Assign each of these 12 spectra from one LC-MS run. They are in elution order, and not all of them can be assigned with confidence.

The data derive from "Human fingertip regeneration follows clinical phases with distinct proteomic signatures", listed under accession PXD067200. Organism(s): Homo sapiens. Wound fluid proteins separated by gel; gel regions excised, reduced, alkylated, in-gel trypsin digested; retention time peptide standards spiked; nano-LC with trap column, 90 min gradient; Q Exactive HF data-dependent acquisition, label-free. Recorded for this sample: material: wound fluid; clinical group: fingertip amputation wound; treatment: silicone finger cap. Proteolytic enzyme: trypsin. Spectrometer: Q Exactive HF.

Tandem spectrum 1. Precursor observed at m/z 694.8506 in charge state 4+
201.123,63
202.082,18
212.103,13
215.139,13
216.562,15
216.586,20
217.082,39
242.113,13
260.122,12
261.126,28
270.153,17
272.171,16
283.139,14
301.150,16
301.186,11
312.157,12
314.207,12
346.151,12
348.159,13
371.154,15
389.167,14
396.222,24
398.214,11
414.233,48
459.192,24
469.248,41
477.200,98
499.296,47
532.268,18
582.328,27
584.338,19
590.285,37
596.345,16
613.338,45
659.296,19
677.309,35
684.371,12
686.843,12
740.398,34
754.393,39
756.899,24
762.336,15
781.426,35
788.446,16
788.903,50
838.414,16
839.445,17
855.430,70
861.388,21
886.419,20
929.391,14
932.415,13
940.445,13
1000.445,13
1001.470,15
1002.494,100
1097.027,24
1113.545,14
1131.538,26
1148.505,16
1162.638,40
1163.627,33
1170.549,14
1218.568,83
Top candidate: AVGDKLPEC[+57.0215]EAVC[+57.0215]GKPK[+42.0106]NPANPVQR - outside chance, 35%
Measured neutral mass: 2775.373 Da
Assignments: 499.296 is y4 | 584.338 is b6 | 613.338 is y5 | 684.371 is y6 | 754.393 is y13^2 | 781.426 is y7 | 839.445 is y15^2 | 1097.027 is y19^2 | 1162.638 is y10 | 1170.549 is b11

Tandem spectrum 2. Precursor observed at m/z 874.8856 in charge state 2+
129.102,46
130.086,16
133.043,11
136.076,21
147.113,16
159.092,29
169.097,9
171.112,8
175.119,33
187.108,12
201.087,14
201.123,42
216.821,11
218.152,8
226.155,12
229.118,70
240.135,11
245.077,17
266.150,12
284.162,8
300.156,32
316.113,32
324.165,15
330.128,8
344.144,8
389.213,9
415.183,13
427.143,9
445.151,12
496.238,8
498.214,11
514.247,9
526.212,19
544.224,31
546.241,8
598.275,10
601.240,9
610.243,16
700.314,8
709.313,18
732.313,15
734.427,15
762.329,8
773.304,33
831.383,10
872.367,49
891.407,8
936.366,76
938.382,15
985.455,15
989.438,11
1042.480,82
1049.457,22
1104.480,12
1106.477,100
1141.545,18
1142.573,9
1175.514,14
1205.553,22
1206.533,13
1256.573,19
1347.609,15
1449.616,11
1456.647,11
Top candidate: VEAEDVGVYYC[+71.0371]M[+15.9949]QR - outside chance, 35%
Measured neutral mass: 1747.757 Da
Assignments: 136.076 is imm Y | 175.119 is y1 | 201.123 is a2 | 229.118 is b2 | 300.156 is b3 | 316.113 is internal AED | 330.128 is internal EAE | 344.144 is internal EDV | 415.183 is internal AEDV | 526.212 is b5-H2O | 544.224 is b5 | 700.314 is b7 | 985.455 is y7-CH4SO | 1042.480 is y8-CH4SO | 1049.457 is y7 | 1106.477 is y8 | 1141.545 is y9-CH4SO | 1205.553 is y9 | 1256.573 is y10-CH4SO | 1449.616 is y11 | 1456.647 is y12-CH4SO

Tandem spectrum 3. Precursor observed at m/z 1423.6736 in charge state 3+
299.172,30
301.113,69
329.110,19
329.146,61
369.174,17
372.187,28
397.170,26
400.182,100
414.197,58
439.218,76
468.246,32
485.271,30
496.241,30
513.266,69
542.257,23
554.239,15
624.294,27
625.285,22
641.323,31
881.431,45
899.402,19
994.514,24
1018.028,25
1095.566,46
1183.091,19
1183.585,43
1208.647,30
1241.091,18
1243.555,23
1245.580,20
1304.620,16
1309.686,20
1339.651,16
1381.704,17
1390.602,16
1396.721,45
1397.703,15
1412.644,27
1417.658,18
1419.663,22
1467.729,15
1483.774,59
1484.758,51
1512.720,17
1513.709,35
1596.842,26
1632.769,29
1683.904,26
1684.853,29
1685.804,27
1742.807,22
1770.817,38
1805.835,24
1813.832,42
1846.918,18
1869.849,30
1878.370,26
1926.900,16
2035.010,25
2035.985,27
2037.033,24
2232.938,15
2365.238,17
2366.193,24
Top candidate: not identified
Measured neutral mass: 4267.999 Da

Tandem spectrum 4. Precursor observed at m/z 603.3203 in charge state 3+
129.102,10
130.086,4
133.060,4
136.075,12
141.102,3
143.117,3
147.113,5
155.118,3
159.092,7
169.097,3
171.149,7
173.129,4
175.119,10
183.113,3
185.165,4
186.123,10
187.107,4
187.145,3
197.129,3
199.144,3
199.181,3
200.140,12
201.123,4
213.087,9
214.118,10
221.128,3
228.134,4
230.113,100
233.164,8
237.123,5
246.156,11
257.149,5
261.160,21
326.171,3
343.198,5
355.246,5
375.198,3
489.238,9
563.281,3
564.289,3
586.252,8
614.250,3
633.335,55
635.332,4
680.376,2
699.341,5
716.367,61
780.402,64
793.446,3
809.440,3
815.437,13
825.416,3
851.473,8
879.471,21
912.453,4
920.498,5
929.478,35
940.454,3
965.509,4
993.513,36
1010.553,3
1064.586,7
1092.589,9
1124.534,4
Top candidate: none found
Measured neutral mass: 1806.939 Da

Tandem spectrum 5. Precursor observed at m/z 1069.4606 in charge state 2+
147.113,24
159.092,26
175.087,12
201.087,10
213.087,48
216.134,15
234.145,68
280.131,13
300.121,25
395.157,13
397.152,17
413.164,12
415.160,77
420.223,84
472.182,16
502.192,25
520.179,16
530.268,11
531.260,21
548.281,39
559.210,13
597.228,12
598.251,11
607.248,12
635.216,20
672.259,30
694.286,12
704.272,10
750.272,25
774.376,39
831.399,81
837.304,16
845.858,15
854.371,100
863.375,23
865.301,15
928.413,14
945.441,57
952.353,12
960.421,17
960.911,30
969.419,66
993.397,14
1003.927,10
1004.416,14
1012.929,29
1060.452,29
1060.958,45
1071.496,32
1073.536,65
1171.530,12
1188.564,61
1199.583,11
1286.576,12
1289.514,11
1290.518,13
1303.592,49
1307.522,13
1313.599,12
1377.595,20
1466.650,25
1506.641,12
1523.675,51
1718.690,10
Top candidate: no confident match
Measured neutral mass: 2136.907 Da

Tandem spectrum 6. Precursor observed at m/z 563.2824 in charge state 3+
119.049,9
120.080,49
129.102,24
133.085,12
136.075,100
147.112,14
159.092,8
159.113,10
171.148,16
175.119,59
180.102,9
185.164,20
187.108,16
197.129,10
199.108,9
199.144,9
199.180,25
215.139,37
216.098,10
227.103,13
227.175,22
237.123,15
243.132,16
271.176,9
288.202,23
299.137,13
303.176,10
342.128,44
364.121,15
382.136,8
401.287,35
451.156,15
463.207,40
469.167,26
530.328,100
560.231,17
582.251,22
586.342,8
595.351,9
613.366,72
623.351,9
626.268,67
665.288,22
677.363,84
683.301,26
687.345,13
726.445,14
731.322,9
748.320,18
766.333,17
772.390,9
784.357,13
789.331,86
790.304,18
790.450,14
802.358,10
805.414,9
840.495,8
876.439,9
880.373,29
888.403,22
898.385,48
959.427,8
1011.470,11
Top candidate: [+42.0106]-DSHSLTTNIM[+15.9949]EILR - uncertain, 50%
Measured neutral mass: 1686.825 Da
Assignments: 175.119 is y1 | 271.176 is y2-NH3 | 288.202 is y2 | 364.121 is b3-H2O | 382.136 is b3 | 401.287 is y3 | 451.156 is b4-H2O | 469.167 is b4 | 530.328 is y4 | 582.251 is b5 | 613.366 is y5-CH4SO | 665.288 is b6-H2O | 677.363 is y5 | 683.301 is b6 | 726.445 is y6-CH4SO | 766.333 is b7-H2O | 790.450 is y6 | 840.495 is y7-CH4SO | 880.373 is b8-H2O | 898.385 is b8 | 1011.470 is b9

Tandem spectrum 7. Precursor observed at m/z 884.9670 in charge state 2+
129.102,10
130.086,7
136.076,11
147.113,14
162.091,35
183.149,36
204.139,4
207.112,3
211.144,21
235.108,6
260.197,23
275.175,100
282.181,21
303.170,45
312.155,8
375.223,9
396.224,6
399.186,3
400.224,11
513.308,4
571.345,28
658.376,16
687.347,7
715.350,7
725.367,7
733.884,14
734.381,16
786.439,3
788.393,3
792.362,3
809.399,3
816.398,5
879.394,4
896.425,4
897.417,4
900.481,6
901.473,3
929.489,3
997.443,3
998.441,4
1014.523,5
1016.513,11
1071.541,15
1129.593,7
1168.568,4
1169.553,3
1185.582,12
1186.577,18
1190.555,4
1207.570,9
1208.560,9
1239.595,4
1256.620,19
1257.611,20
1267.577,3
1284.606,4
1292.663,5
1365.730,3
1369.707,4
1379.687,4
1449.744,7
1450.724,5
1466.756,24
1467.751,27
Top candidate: [+26.0157]-LYPIANGNNQSPVDIK - favoured, 80%
Measured neutral mass: 1767.919 Da
Assignments: 129.102 is y1-H2O | 130.086 is y1-NH3 | 136.076 is imm Y | 147.113 is y1 | 183.149 is internal PI-CO | 211.144 is internal PI | 260.197 is y2 | 275.175 is a2 | 282.181 is internal PIA | 303.170 is b2 | 312.155 is internal PVD | 375.223 is y3 | 396.224 is internal PIAN | 399.186 is internal SPVD | 400.224 is b3 | 513.308 is b4 | 571.345 is y5 | 658.376 is y6 | 725.367 is y14-NH3^2 | 733.884 is y14^2 | 734.381 is y14^2 13C | 786.439 is y7 | 900.481 is y8 | 1014.523 is y9 | 1071.541 is y10 | 1168.568 is y11-NH3 | 1185.582 is y11 | 1186.577 is y11 13C | 1239.595 is y12-NH3 | 1256.620 is y12 | 1369.707 is y13 | 1449.744 is y14-NH3 | 1466.756 is y14 | 1467.751 is y14 13C

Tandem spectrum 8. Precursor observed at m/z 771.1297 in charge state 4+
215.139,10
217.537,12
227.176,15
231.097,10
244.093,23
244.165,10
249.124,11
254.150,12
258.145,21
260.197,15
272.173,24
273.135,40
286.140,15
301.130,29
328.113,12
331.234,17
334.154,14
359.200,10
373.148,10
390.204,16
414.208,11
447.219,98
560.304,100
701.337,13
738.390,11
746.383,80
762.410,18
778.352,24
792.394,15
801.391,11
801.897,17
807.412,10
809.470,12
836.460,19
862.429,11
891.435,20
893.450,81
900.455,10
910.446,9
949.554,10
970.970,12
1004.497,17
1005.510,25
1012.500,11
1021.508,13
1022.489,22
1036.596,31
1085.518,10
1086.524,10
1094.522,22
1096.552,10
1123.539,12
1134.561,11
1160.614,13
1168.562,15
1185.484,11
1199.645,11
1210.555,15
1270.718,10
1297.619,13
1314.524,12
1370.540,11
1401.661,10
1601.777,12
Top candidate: NWIQYK[+42.0106]EGFGHLSPTGTTEFWLGNEK - outside chance, 35%
Measured neutral mass: 3080.490 Da
Assignments: 231.097 is internal TE | 244.093 is internal NE | 258.145 is y2-H2O | 273.135 is a2 | 286.140 is internal SPT | 301.130 is b2 | 334.154 is internal FW | 390.204 is y3 | 414.208 is b3 | 447.219 is y4 | 560.304 is y5 | 746.383 is y6 | 801.897 is b13^2 | 893.450 is y7 | 970.970 is b17-H2O^2 | 1004.497 is b7 | 1021.508 is b18-H2O^2 | 1022.489 is y8 | 1086.524 is b19-NH3^2 | 1123.539 is y9 | 1168.562 is b20^2

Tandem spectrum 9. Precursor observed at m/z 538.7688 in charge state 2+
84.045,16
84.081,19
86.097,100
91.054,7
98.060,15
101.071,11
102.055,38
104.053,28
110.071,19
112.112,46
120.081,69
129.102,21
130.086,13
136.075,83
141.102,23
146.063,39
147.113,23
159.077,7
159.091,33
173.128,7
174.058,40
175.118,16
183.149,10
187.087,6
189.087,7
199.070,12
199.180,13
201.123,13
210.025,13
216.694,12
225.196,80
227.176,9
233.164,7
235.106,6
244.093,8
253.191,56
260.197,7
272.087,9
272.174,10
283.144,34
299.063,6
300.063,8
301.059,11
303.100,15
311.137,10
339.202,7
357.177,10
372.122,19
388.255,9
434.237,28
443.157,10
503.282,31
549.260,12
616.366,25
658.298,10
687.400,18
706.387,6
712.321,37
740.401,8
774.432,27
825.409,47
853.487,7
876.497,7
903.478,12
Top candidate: [+42.0106]-MESALDQLK - probable, 90%
Elemental formula: C45H77N11O17S
Measured neutral mass: 1075.523 Da
Stretches of unproven order: none
Assignments: 84.045 is imm E-H2O | 84.081 is imm K-NH3 | 86.097 is imm L/I | 101.071 is imm Q | 102.055 is imm E | 104.053 is imm M | 129.102 is y1-H2O | 130.086 is y1-NH3 | 146.063 is a1 | 147.113 is y1 | 174.058 is b1 | 260.197 is y2 | 303.100 is b2 | 357.177 is internal LDQ | 372.122 is b3-H2O | 388.255 is y3 | 443.157 is b4-H2O | 503.282 is y4 | 616.366 is y5 | 687.400 is y6 | 774.432 is y7 | 903.478 is y8

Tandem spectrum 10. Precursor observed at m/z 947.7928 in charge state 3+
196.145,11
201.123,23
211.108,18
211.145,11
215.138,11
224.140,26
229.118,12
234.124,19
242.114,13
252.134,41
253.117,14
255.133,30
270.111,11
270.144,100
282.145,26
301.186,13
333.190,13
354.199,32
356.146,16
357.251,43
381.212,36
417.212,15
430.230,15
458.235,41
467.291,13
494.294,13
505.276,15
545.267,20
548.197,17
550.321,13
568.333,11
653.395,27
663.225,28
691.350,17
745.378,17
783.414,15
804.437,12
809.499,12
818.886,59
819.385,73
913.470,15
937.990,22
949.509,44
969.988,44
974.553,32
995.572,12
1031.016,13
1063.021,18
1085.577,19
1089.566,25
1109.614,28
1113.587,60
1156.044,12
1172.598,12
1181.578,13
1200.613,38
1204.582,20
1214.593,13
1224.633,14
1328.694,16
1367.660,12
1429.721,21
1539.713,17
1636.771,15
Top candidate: [+42.0106]-LNFNGEGEPEELM[+15.9949]VDNWRPAQPLK - outside chance, 30%
Measured neutral mass: 2840.357 Da
Assignments: 252.134 is b2-H2O | 253.117 is b2-NH3 | 270.144 is b2 | 356.146 is internal EPE | 357.251 is y3 | 417.212 is b3 | 653.395 is y6 | 783.414 is y13-H2O^2 | 809.499 is y7 | 937.990 is y16-CH4SO^2 | 969.988 is y16^2 | 995.572 is y8 | 1031.016 is y18-CH4SO^2 | 1063.021 is y18^2 | 1109.614 is y9 | 1156.044 is y20^2 | 1224.633 is y10

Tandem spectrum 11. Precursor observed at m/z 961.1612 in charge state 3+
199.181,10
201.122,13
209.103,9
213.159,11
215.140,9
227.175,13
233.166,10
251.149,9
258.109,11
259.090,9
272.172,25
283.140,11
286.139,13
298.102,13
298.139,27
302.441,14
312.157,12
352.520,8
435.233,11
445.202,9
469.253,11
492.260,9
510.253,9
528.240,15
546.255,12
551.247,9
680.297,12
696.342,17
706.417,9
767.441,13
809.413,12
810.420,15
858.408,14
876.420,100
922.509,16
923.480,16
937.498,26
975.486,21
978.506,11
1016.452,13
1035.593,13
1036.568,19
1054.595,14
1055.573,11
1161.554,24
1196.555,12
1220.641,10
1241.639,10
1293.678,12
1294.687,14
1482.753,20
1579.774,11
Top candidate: SIHTAWLILEELGQEWVPVESSW[+15.9949]R - outside chance, 35%
Measured neutral mass: 2880.462 Da
Assignments: 201.122 is b2 | 680.297 is y5 | 696.342 is b6 | 858.408 is y7-H2O | 876.420 is y7 | 922.509 is b8 | 975.486 is y8 | 1035.593 is b9 | 1161.554 is y9 | 1293.678 is b11 | 1294.687 is b11 13C

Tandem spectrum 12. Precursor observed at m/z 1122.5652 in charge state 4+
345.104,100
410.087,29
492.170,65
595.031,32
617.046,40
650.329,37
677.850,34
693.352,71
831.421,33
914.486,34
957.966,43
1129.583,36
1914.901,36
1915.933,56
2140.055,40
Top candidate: NDDFIELDYTILLHNIASQEIIPWQM[+15.9949]QVLWHPQYGTK selected as M+2 - uncertain, 45% or NDDFIELDYTILLHNIASQEIIPW[+15.9949]QMQVLWHPQYGTK selected as M+2 - outside chance, 10%
Positional isomers that this scan does not fully resolve.
Measured neutral mass: 4486.232 Da (M+2 peak)
Assignments (top candidate): 345.104 is b3 | 492.170 is b4 | 693.352 is y6 | 957.966 is y15^2 | 1129.583 is y9 | 1914.901 is y15